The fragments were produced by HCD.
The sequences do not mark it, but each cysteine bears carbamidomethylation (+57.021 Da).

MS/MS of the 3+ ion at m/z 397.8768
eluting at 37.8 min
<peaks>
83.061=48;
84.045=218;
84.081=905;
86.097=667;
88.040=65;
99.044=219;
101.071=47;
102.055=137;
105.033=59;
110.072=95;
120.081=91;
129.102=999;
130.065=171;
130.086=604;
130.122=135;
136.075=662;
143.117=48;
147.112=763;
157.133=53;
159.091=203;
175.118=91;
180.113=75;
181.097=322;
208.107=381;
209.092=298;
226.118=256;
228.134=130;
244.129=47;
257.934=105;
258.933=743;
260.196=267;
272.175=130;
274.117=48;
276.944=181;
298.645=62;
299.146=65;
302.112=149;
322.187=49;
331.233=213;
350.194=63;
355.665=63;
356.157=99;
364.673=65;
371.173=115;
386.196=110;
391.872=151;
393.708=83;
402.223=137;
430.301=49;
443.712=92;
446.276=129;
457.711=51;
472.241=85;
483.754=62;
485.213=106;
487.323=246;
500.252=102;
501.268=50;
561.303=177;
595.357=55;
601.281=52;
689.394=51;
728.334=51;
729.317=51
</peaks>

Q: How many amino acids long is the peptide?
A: It has 9 residues.

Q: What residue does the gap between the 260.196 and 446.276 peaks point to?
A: The match is tryptophan (W): gap 186.080, residue mass 186.079.

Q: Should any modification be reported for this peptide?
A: No modification to report.

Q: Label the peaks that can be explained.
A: 84.045 Imm-Q-17 | 84.081 Imm-K-17 | 86.097 Imm-L/I | 88.040 Imm-D | 101.071 a1 | 129.102 y1-18 | 130.086 y1-17 | 136.075 Imm-Y | 147.112 y1 | 159.091 Imm-W | 208.107 b2-18 | 209.092 b2-17 | 226.118 b2 | 244.129 internal KD | 260.196 y2 | 274.117 internal DW-28 | 302.112 internal DW | 364.673 b6-18(2+) | 371.173 b3-18 | 391.872 prec-18(3+) | 393.708 y6-17(2+) | 402.223 y6(2+) | 446.276 y3 | 457.711 b7-18(2+) | 483.754 y7(2+) | 485.213 b4-18 | 561.303 y4 | 689.394 y5 | 728.334 b6-18 | 729.317 b6-17

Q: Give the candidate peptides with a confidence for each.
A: QPYNKDWIK
Est. probability: 99%
Other contenders: n/a

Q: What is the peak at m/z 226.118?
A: The identity of the m/z 226.118 peak is b2: the first 2 residues (QP), charge 1+.